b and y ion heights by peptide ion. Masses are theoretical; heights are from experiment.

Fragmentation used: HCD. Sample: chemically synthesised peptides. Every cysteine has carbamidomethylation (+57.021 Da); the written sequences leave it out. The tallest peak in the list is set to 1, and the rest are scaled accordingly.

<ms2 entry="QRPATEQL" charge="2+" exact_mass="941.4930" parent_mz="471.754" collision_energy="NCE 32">
<masses>132.1019 260.1605 277.6559 285.1670 342.1772 406.2065 453.2568 554.3045 658.3406 683.3471 811.4057</masses>
<heights>0.300 0.050 0.040 0.350 0.090 0.020 0.190 0.390 0.040 1.000 0.310</heights>
<label>"y1" "y2" "b5(2+)" "b2" "b6(2+)" "b7(2+)" "b4" "b5" "y6" "b6" "b7"</label>
</ms2>

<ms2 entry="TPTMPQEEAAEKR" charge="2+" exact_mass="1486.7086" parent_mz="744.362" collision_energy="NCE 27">
<masses>175.1190 199.1077 300.1554 303.2139 431.1959 529.2673 574.3307 594.7875 645.3113 693.8377 703.3734 832.4159 914.3924 960.4745 1057.5272 1185.5093 1188.5677 1289.6155</masses>
<heights>0.050 0.080 0.130 0.070 0.220 0.310 0.020 0.130 0.150 0.210 0.020 0.060 0.020 0.020 1.000 0.020 0.060 0.090</heights>
<label>"y1" "b2" "b3" "y2" "b4" "y9(2+)" "y5" "y10(2+)" "y11(2+)" "y12(2+)" "y6" "y7" "b8" "y8" "y9" "b11" "y10" "y11"</label>
</ms2>

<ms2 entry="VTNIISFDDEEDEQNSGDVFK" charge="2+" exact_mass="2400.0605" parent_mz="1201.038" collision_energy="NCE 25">
<masses>147.1128 294.1812 315.1663 393.2496 428.2504 541.3344 565.2980 628.3665 652.3301 766.3730 775.4349 890.4618 894.4316 987.4160 1023.4742 1138.5011 1267.5437 1378.6008 1396.5863 1511.6133 1626.6401 1773.7086 1860.7406 1973.8247</masses>
<heights>0.030 0.200 0.470 0.090 0.990 0.440 0.160 0.050 0.160 0.180 0.040 0.030 0.120 0.110 0.140 0.230 0.180 0.050 0.140 0.200 0.490 0.330 1.000 0.280</heights>
<label>"y1" "y2" "b3" "y3" "b4" "b5" "y5" "b6" "y6" "y7" "b7" "b8" "y8" "y17(2+)" "y9" "y10" "y11" "b12" "y12" "y13" "y14" "y15" "y16" "y17"</label>
</ms2>

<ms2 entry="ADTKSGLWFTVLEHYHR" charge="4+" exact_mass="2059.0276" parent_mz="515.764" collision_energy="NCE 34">
<masses>175.1190 187.0713 288.1190 306.6537 312.1779 337.1794 371.1750 401.2086 427.7170 475.2412 477.2512 503.2460 527.7751 591.6459 601.3093 612.3001 625.3284 660.3533 673.3515 694.3489 741.3427 779.4017 822.9177 854.4268 859.4308 953.4952 1054.5428 1201.6113</masses>
<heights>0.500 0.240 0.050 0.300 0.280 0.030 0.130 0.030 0.750 0.500 0.610 0.040 1.000 0.040 0.770 0.720 0.030 0.020 0.640 0.110 0.730 0.060 0.130 0.860 0.210 0.240 0.160 0.080</heights>
<label>"y1" "b2" "b3" "y4(2+)" "y2" "b7(2+)" "y5(2+)" "y9(3+)" "y6(2+)" "y3" "y7(2+)" "b5" "y8(2+)" "y14(3+)" "y9(2+)" "y4" "y15(3+)" "b12(2+)" "b7" "y10(2+)" "y5" "y12(2+)" "y13(2+)" "y6" "b8" "y7" "y8" "y9"</label>
</ms2>

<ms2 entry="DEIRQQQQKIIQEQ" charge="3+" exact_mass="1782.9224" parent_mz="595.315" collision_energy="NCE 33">
<masses>147.0764 245.0768 276.1190 358.1609 385.6932 404.1776 449.7225 507.7826 513.7518 514.2620 577.7993 634.3413 642.3206 690.8834 754.9126 758.4407 770.3792 819.4339 898.4377 1026.4963 1154.5913</masses>
<heights>1.000 0.250 0.050 0.030 0.030 0.020 0.040 0.030 0.040 0.110 0.060 0.330 0.100 0.130 0.040 0.010 0.110 0.020 0.100 0.170 0.030</heights>
<label>"y1" "b2" "y2" "b3" "b6(2+)" "y3" "b7(2+)" "y8(2+)" "b8(2+)" "b4" "b9(2+)" "b10(2+)" "b5" "b11(2+)" "b12(2+)" "y6" "b6" "b13(2+)" "b7" "b8" "b9"</label>
</ms2>

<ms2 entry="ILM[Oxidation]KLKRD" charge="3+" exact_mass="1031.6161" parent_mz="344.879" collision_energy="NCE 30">
<masses>227.1754 290.1459 330.2136 403.7313 418.2408 460.2733 502.3058 531.3250 659.4199 806.4553</masses>
<heights>0.021 0.097 0.269 0.774 0.280 1.000 0.021 0.505 0.634 0.032</heights>
<label>"b2" "y2" "y5(2+)" "y6(2+)" "y3" "y7(2+)" "b4" "y4" "y5" "y6"</label>
</ms2>

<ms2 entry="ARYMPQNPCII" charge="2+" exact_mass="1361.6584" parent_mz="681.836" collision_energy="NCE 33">
<masses>132.1019 228.1455 245.1860 374.1840 391.2088 405.2166 431.2054 479.7318 502.2694 522.2493 559.7471 616.3123 619.3021 646.3179 747.3607 841.4236 861.4036 1118.4869 1231.5710</masses>
<heights>0.030 0.040 0.060 0.050 0.040 0.020 0.170 0.080 0.130 0.470 0.020 0.020 0.030 0.060 0.340 0.030 1.000 0.230 0.030</heights>
<label>"y1" "b2" "y2" "b6(2+)" "b3" "y3" "b7(2+)" "b8(2+)" "y4" "b4" "b9(2+)" "y5" "b5" "y10(2+)" "b6" "y7" "b7" "b9" "b10"</label>
</ms2>

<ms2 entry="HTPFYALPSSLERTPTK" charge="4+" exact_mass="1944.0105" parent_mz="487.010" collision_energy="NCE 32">
<masses>147.1128 239.1139 323.6528 345.2133 359.1714 372.5400 446.2609 466.2640 483.2350 509.7800 558.3064 600.3090 602.3621 614.8484 646.2984 650.3670 672.3351 717.3355 731.4046 830.4196 844.4887 931.5208 1018.5527 1115.6055</masses>
<heights>0.140 0.190 0.020 0.040 0.030 0.150 0.020 0.070 0.230 0.160 1.000 0.010 0.050 0.060 0.180 0.030 0.010 0.250 0.070 0.010 0.040 0.110 0.140 0.020</heights>
<label>"y1" "b2" "b5(2+)" "y3" "b6(2+)" "y10(3+)" "y4" "y8(2+)" "b4" "y9(2+)" "y10(2+)" "b16(3+)" "y5" "y11(2+)" "b5" "y12(2+)" "b12(2+)" "b6" "y6" "b7" "y7" "y8" "y9" "y10"</label>
</ms2>

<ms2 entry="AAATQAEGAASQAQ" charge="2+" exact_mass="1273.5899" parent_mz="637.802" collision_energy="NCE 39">
<masses>143.0815 147.0764 214.1186 218.1135 315.1663 346.1721 433.2041 443.2249 504.2412 514.2620 632.2998 643.3046 700.3260 771.3632 842.4003</masses>
<heights>0.310 1.000 0.160 0.570 0.110 0.040 0.040 0.120 0.020 0.100 0.020 0.030 0.120 0.110 0.030</heights>
<label>"b2" "y1" "b3" "y2" "b4" "y3" "y4" "b5" "y5" "b6" "y7" "b7" "b8" "b9" "b10"</label>
</ms2>

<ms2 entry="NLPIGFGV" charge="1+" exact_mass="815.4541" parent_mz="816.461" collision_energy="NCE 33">
<masses>175.1077 228.1343 322.1761 325.1870 379.1976 438.2711 492.2816 495.2926 589.3344 642.3610 699.3824 702.4185</masses>
<heights>0.160 0.200 0.070 0.490 0.140 0.020 0.090 0.060 1.000 0.080 0.010 0.040</heights>
<label>"y2" "b2" "y3" "b3" "y4" "b4" "y5" "b5" "y6" "b6" "b7" "y7"</label>
</ms2>

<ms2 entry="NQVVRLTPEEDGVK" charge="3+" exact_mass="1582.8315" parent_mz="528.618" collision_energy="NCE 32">
<masses>147.1128 243.1088 246.1812 299.1770 303.2027 342.1772 355.7190 387.1874 406.2429 418.2296 547.2722 572.3038 597.3467 621.8381 671.3723 676.3148 710.4308 735.4016 773.3676 811.4785 874.4153 987.4993</masses>
<heights>0.220 0.310 0.040 0.060 0.270 0.070 0.010 0.360 0.010 0.090 0.130 0.090 0.040 0.640 1.000 0.090 0.040 0.140 0.770 0.060 0.040 0.020</heights>
<label>"y1" "b2" "y2" "b5(2+)" "y3" "b3" "b6(2+)" "y7(2+)" "b7(2+)" "y4" "y5" "y10(2+)" "b5" "y11(2+)" "y12(2+)" "y6" "b6" "y13(2+)" "y7" "b7" "y8" "y9"</label>
</ms2>